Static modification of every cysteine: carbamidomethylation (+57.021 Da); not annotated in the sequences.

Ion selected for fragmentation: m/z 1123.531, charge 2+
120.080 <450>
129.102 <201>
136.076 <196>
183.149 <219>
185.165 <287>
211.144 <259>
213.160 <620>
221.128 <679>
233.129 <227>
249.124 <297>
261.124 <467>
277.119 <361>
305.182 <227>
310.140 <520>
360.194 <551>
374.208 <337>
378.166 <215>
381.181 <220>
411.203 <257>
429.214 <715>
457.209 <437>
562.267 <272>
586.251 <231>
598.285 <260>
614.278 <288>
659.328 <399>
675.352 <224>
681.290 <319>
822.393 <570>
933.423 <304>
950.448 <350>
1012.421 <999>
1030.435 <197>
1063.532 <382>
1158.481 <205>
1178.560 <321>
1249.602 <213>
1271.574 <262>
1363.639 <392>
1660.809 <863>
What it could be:
1. [Glu->pyro-Glu]-EPTFEPSINADIQYGNFGHK (uncertain, 55%)
2. something else (uncertain, 45%)
Measured neutral mass: 2245.047 Da
Interpreted peaks:
  120.080 imm F
  129.102 y1-H2O
  136.076 imm Y
  310.140 b3
  378.166 internal TFE
  429.214 a4
  457.209 b4
  586.251 b5
  598.285 internal PSINAD
  659.328 y6
  822.393 y7
  933.423 y8-NH3
  950.448 y8
  1063.532 y9
  1178.560 y10
  1249.602 y11
  1363.639 y12
  1660.809 y15

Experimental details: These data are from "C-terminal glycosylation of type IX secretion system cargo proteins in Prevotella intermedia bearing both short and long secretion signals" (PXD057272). The sample comes from Prevotella intermedia ATCC 25611 = DSM 20706. Experimental condition: strain: ATCC 25611; medium: brain-heart infusion and tryptic soy broth with hemin, vitamin K and cysteine; time: 24 h growth. Enzyme used for proteolysis: trypsin. Recorded on Orbitrap Fusion Lumos.